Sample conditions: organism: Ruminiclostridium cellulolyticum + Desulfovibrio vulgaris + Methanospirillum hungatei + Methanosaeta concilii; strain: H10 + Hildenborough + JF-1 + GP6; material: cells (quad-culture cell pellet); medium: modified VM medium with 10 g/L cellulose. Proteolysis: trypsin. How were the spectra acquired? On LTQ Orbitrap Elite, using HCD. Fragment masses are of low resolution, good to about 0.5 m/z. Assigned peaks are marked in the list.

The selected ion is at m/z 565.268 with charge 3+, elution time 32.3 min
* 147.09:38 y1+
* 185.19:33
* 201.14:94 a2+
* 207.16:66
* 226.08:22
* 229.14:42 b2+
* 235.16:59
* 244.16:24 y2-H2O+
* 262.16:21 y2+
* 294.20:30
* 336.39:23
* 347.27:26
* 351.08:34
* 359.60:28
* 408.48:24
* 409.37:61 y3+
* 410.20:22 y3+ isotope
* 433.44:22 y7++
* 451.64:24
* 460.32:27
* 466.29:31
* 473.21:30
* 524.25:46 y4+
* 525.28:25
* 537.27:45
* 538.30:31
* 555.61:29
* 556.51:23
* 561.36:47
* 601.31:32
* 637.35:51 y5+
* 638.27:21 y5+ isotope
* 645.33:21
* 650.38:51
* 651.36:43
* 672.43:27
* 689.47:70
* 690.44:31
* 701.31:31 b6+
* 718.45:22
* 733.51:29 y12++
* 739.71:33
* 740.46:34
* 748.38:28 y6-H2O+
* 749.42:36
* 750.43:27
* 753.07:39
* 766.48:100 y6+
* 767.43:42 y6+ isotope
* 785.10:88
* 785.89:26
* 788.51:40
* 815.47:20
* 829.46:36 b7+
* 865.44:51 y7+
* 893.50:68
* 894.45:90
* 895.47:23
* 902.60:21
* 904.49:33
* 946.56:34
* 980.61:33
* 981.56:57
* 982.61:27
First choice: DIKDNDQVEIDFDK
Assignment confidence: confident
Not ruled out: none in contention
PTMs: none | Formula: C72H112N18O29 | Monoisotopic mass: 1692.7843 Da | Share of listed intensity explained: 31% | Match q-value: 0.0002 | Species: Ruminiclostridium cellulolyticum | Neutral mass: 1692.782 Da | Stretches of unproven order: D1-I2, K3-D6